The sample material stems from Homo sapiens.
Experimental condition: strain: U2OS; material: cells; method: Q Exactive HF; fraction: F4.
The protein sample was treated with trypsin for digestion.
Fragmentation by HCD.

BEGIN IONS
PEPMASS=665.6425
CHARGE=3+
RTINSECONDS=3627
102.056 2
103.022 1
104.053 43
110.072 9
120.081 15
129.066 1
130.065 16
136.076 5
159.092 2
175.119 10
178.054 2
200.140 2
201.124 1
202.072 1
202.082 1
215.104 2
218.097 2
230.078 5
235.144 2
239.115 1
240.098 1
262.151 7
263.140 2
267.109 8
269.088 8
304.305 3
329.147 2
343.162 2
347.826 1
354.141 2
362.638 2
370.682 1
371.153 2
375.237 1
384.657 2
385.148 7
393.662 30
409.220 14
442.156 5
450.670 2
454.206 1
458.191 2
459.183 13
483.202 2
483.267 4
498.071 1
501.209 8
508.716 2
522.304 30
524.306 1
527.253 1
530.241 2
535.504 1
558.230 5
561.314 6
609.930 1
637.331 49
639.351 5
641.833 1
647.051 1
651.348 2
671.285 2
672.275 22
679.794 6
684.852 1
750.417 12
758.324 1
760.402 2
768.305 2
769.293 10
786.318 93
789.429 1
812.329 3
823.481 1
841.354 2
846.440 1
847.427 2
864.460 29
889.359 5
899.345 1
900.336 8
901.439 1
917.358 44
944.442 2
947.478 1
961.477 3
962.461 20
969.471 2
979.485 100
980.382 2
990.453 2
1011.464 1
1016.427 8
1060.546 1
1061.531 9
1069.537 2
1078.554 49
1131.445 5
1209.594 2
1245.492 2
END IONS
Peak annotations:
y1: 175.119
y2: 262.151
y3: 409.220
y4: 522.304
y5: 637.331
y6: 750.417
y7: 864.460
y8: 979.485
y9: 1078.554
y10: 1209.594
b2: 267.109
b3: 354.141
b4: 501.209
b5: 558.230
b6: 672.275
b7: 786.318
b7++: 393.662
b8: 917.358
b8++: 459.183
b9: 1016.427
b9++: 508.716
b10: 1131.445
b11: 1245.492
b12++: 679.794
y7-H2O: 846.440
y7-NH3: 847.427
y8-H2O: 961.477
y8-NH3: 962.461
y9-H2O: 1060.546
y9-NH3: 1061.531
b4-H2O: 483.202
b7-H2O: 768.305
b7-NH3: 769.293
b7-H2O++: 384.657
b7-NH3++: 385.148
b8-H2O: 899.345
b8-NH3: 900.336
b8-NH3++: 450.670
b12-NH3++: 671.285
a2: 239.115
a7: 758.324
a8: 889.359
int. DN-CO: 202.082
int. VD: 215.104
int. DN: 230.078
int. VDN: 329.147
int. DNL: 343.162
int. DNLD: 458.191
imm E: 102.056
imm M: 104.053
imm H: 110.072
imm F: 120.081
Leading candidate: HESFGNNMVDNLDLFSR [high, 99%]
Calculated monoisotopic mass: 1993.8952 Da
Precursor mass error: +5.2 ppm
Intensity explained: 86%
Bonds covered: 15 of 16
Protein match: Zinc finger protein 182 (ZNF182, P17025)
Taxon: Homo sapiens
Measured neutral mass: 1993.906 Da
Stretches of unproven order: H1-E2